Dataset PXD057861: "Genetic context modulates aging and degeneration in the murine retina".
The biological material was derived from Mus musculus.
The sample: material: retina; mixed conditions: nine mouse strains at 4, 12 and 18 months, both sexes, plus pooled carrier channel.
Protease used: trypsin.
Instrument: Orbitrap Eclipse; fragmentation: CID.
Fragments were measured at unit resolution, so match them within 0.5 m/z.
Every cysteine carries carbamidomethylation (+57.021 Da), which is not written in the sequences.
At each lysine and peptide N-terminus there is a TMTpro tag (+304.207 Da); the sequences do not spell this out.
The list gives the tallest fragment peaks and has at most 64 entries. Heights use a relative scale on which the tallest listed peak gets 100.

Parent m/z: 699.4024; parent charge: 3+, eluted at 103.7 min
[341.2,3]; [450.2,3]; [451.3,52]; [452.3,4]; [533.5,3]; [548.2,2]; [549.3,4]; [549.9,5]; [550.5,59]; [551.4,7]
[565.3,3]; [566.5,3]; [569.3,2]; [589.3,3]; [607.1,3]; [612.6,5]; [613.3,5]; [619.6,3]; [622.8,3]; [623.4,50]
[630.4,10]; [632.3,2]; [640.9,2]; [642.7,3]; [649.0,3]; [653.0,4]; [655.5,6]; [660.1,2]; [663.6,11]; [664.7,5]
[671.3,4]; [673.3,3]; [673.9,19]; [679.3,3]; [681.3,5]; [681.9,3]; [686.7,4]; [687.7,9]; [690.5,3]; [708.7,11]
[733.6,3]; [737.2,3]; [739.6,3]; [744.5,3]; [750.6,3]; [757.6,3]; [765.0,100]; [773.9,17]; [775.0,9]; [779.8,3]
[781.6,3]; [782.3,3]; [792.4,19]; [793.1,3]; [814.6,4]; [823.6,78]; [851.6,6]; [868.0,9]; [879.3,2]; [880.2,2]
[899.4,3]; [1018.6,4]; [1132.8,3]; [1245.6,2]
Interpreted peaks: 451.3 -> y1 +K; 550.5 -> y2 +V; 663.6 -> y3 +L; 750.6 -> y4 +S; 851.6 -> y5 +T; 653.0 -> y9++; 792.4 -> b4; 1018.6 -> b6 +PE; 1245.6 -> b8 +NI; 623.4 -> b8++; 673.9 -> b9++ +T; 823.6 -> b12++ +SLV; 708.7 -> b10-H2O++; 765.0 -> b11-H2O++; 452.3 -> y1 isotope; 551.4 -> y2 isotope; 664.7 -> y3 isotope
Best match: EVCVPENITSLVK
Confidence: 0.99
Mods: only the fixed ones
Elemental formula: C80[13C]14H160N18[15N]4O28S
Calculated mass: 2095.1844 Da
Backbone bonds with an ion: 7 of 12
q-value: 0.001
Neutral mass: 2095.185 Da
Order not shown by the fragments: E1-V4, P5-E6, N7-I8